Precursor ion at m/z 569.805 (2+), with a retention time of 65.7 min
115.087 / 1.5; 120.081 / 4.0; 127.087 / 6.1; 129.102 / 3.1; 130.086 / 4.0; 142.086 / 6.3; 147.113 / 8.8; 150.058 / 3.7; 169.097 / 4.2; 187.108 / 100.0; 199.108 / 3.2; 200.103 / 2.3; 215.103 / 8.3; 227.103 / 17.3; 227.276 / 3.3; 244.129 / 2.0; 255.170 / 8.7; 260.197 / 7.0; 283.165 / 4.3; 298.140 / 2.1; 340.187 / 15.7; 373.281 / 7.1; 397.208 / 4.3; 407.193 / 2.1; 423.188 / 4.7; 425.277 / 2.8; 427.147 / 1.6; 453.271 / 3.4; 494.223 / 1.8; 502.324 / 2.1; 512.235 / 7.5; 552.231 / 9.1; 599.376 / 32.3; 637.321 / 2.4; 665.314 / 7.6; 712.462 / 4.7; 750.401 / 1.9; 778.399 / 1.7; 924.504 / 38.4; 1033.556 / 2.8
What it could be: {"DVN(-nh3)DLPELLK": 0.75}
Interpreted peaks: 129.102 [y1-H2O], 130.086 [y1-NH3], 147.113 [y1], 187.108 [a2], 199.108 [internal PE-CO], 215.103 [b2], 227.103 [internal PE], 260.197 [y2], 340.187 [internal LPE], 373.281 [y3], 423.188 [internal N(-nh3)DLP], 427.147 [b4], 453.271 [internal LPEL], 502.324 [y4], 599.376 [y5], 712.462 [y6], 924.504 [y8]

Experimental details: enzyme=trypsin. Which fragmentation method? HCD.